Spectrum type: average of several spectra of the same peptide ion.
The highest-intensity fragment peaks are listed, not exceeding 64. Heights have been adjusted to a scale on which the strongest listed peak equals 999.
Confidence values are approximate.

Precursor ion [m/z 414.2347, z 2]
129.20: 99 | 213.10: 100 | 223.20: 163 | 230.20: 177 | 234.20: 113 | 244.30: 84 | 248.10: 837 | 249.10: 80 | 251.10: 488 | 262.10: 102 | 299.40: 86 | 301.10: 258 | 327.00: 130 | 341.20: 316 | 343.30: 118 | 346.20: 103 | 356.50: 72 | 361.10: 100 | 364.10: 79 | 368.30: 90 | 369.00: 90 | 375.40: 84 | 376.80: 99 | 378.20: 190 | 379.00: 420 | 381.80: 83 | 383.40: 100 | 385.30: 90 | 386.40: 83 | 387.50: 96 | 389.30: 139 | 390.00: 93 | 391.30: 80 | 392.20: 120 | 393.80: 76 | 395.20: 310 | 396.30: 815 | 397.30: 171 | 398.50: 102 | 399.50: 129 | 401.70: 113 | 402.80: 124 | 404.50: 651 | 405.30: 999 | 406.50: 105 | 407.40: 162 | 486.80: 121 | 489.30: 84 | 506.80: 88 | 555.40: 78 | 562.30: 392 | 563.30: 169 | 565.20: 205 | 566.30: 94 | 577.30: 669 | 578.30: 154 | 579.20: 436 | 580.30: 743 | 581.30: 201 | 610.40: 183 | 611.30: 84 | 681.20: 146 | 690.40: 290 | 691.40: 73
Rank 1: HLLSETK
Est. probability: 98%
Monoisotopic mass: 826.4549 Da
Organism: Schizosaccharomyces pombe
Stretches of unproven order: S4-E5
Assigned peaks:
129.20: 99 "none" | 213.10: 100 "none" | 223.20: 163 "a2" | 230.20: 177 "none" | 234.20: 113 "none" | 244.30: 84 "none" | 248.10: 837 "y2" | 249.10: 80 "none" | 251.10: 488 "b2" | 262.10: 102 "none" | 299.40: 86 "none" | 301.10: 258 "none" | 327.00: 130 "none" | 341.20: 316 "b6 2+" | 343.30: 118 "none" | 346.20: 103 "b3-H2O" | 356.50: 72 "none" | 361.10: 100 "none" | 364.10: 79 "b3" | 368.30: 90 "none" | 369.00: 90 "none" | 375.40: 84 "none" | 376.80: 99 "none" | 378.20: 190 "none" | 379.00: 420 "none" | 381.80: 83 "none" | 383.40: 100 "none" | 385.30: 90 "none" | 386.40: 83 "none" | 387.50: 96 "none" | 389.30: 139 "none" | 390.00: 93 "none" | 391.30: 80 "none" | 392.20: 120 "none" | 393.80: 76 "none" | 395.20: 310 "none" | 396.30: 815 "none" | 397.30: 171 "none" | 398.50: 102 "none" | 399.50: 129 "none" | 401.70: 113 "none" | 402.80: 124 "none" | 404.50: 651 "none" | 405.30: 999 "parent-H2O 2+" | 406.50: 105 "none" | 407.40: 162 "none" | 486.80: 121 "none" | 489.30: 84 "none" | 506.80: 88 "none" | 555.40: 78 "none" | 562.30: 392 "b5-H2O" | 563.30: 169 "b5-H2O 13C" | 565.20: 205 "none" | 566.30: 94 "none" | 577.30: 669 "y5" | 578.30: 154 "y5 13C" | 579.20: 436 "none" | 580.30: 743 "b5" | 581.30: 201 "b5 13C" | 610.40: 183 "none" | 611.30: 84 "none" | 681.20: 146 "none" | 690.40: 290 "y6" | 691.40: 73 "y6 13C"

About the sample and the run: This sample is of Schizosaccharomyces pombe origin. Which fragmentation method? CID. Fragment masses are of low resolution, good to about 0.5 m/z.